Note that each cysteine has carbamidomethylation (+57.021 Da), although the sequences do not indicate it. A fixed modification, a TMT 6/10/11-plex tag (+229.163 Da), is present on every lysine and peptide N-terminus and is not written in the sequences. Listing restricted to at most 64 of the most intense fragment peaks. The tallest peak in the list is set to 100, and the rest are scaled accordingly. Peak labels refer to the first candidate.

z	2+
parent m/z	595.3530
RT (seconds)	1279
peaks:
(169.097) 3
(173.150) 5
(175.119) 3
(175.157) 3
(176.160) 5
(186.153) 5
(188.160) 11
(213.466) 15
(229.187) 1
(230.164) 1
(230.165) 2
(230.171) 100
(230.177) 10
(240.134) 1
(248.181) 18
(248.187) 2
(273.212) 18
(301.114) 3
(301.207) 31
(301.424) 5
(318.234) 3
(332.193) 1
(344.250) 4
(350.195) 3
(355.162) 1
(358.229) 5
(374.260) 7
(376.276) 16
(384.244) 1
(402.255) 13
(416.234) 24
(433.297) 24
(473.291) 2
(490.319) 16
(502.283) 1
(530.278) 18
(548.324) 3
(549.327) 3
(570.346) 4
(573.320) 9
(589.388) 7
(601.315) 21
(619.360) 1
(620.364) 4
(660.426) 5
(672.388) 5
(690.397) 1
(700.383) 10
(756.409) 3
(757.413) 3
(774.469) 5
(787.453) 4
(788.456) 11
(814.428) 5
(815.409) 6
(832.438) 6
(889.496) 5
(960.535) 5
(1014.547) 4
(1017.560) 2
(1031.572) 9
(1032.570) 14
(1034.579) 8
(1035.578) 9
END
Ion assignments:
* 376.276 = y1
* 490.319 = y2
* 589.388 = y3
* 660.426 = y4
* 774.469 = y5
* 889.496 = y6
* 301.207 = b1
* 416.234 = b2
* 530.278 = b3
* 601.315 = b4
* 700.383 = b5
* 814.428 = b6
* 473.291 = y2-NH3
* 273.212 = a1
* 502.283 = a3
* 573.320 = a4
* 672.388 = a5
* 301.114 = int. DNA
* 230.171 = cleaved tag
Best hit: ADNAVNK [high]
Calculated mass: 1188.6868 Da
Error: +3.9 ppm
Backbone bonds with an ion: 6 of 6
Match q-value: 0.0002
Measured neutral mass: 1188.691 Da
Probably co-isolated: ATPAADGK, 2+, precursor 594.85. Ions: b2 402.255, y2 433.297, y3 548.324, b4 570.346, y4 619.360, y5 690.397, b6 756.409, y6 787.453

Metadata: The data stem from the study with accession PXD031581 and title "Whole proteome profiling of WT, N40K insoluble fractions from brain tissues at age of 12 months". The sample was taken from Mus musculus. Proteolysis was carried out with trypsin. Tandem mass spectra were obtained on Q Exactive HF by means of HCD fragmentation.